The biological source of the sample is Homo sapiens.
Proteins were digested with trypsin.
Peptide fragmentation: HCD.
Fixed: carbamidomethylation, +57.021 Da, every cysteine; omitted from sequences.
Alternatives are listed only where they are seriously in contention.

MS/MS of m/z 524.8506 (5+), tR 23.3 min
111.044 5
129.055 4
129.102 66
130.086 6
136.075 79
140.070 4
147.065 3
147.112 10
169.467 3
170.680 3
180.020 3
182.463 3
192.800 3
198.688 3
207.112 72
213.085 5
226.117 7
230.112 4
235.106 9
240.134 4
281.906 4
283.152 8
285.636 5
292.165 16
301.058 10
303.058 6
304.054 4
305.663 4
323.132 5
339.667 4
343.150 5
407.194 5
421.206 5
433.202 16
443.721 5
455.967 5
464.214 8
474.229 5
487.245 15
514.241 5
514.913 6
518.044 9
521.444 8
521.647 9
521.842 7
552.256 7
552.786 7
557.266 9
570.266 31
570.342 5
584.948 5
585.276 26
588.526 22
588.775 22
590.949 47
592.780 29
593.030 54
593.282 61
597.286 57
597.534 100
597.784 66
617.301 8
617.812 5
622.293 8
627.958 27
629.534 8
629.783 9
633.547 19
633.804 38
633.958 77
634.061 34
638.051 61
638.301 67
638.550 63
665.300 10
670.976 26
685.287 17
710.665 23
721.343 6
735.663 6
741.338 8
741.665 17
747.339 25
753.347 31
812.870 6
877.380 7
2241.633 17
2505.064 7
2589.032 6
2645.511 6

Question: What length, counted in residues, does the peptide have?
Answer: It contains 22 residues.

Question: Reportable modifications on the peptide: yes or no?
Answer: No reportable modification.

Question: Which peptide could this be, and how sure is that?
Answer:
1. AYKETQETQERDTLNKDHGNDK: 99%

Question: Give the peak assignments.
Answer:
ion	m/z
y1-H2O	129.102
y1-NH3	130.086
immonium Y	136.075
y1	147.112
a2	207.112
b2	235.106
y5 2+	285.636
y6 2+	343.150
y7 2+	407.194
int(YKE)	421.206
y4	433.202
y8 2+	464.214
b4-H2O	474.229
int(KETQ)	487.245
precursor-NH3 5+	521.444
precursor-NH3 5+ isotope	521.647
y5-H2O	552.256
y14 3+	557.266
y5	570.266
y15 3+	590.949
b5	593.282
y16 3+	633.958
y6	685.287
b6	721.343
y19 3+	753.347